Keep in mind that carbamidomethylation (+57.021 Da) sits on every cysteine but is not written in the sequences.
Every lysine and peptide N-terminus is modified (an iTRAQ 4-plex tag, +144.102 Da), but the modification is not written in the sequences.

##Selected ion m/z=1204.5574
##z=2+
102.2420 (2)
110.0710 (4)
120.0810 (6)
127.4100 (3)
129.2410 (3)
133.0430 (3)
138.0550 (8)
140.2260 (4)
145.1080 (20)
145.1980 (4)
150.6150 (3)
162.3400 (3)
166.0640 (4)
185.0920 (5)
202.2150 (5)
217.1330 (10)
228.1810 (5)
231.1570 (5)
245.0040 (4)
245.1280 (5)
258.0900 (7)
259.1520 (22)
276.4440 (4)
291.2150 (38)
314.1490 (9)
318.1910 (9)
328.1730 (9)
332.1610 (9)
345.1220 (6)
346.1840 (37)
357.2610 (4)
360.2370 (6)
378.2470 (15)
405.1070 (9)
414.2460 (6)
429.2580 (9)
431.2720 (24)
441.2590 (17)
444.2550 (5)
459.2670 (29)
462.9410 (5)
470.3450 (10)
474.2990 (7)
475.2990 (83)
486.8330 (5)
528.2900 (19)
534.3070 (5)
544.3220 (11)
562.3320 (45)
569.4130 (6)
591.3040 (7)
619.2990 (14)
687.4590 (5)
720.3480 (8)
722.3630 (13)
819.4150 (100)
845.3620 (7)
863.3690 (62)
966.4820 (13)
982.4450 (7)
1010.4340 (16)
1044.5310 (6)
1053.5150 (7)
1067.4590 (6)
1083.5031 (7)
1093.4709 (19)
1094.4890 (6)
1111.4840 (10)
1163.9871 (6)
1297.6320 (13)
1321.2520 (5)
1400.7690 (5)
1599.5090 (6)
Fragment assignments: 291.22 is y1 +K, 378.25 is y2 +S, 475.30 is y3 +P, 562.33 is y4 +S, 722.36 is y5 +C, 819.42 is y6 +P, 966.48 is y7 +F, 1053.52 is y8 +S, 1297.63 is y10 +PF, 259.15 is b1 +N, 346.18 is b2 +S, 459.27 is b3 +I, 619.30 is b4 +C, 863.37 is b6 +ED, 1010.43 is b7 +F, 1111.48 is b8 +T, 360.24 is y2-H2O, 544.32 is y4-H2O, 328.17 is b2-H2O, 441.26 is b3-H2O, 845.36 is b6-H2O, 1093.47 is b8-H2O, 231.16 is a1, 318.19 is a2, 431.27 is a3, 591.30 is a4, 982.45 is a7, 185.09 is internal SP, 217.13 is internal PF-CO, 245.13 is internal PF, 258.09 is internal PC, 314.15 is internal PFS-H2O, 332.16 is internal PFS, 345.12 is internal PCS, 405.11 is internal CED, 120.08 is immonium F, 133.04 is immonium C(cam), 145.11 is whole tag
Proposed peptides: {"NSICEDFTPFSFPCSPSK": "very high"}
Modified residues: only the fixed ones
Calculated monoisotopic mass: 2407.1068 Da
Precursor error: -2.7 ppm
Matched intensity: 78%
Measured neutral mass: 2407.100 Da

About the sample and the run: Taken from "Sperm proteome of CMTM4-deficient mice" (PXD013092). Source organism: Mus musculus. Sample details: material: sperm; itraq mix: Cmtm4 knockout and wild type. Protein cleavage by trypsin. Data acquired on Q Exactive.